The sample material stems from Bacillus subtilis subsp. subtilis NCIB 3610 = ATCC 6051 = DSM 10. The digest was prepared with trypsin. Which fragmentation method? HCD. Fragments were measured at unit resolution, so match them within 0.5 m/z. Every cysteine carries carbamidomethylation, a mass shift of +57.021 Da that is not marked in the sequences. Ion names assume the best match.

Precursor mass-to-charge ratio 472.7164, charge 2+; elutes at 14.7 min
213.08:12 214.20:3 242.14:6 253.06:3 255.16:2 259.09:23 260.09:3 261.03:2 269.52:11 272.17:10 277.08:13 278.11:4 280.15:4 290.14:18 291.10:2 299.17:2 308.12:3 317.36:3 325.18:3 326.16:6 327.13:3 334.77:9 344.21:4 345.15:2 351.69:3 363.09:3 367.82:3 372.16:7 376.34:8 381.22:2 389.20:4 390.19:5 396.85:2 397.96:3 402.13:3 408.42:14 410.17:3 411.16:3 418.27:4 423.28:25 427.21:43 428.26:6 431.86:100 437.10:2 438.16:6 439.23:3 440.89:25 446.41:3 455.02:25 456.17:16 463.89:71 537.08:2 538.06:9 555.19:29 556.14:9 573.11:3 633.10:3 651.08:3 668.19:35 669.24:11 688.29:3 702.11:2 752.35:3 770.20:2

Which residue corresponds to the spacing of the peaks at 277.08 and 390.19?
Observed difference: 113.11. Matching residue: leucine or isoleucine (L/I). Residue mass: 113.08.

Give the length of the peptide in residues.
Number of residues: 7.

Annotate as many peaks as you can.
259.09 [b2-H2O] | 272.17 [y2-H2O] | 277.08 [b2] | 290.14 [y2] | 334.77 [y5²⁺] | 372.16 [b3-H2O] | 390.19 [b3] | 408.42 [y6²⁺] | 410.17 [y3-NH3] | 427.21 [y3] | 428.26 [y3+i] | 463.89 [p-H2O²⁺] | 555.19 [y4] | 556.14 [y4+i] | 668.19 [y5] | 669.24 [y5+i] | 752.35 [b6-H2O]

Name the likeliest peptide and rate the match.
EM[Oxidation]LQHDR
How sure: firm, 99%

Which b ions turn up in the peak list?
b2 and b3.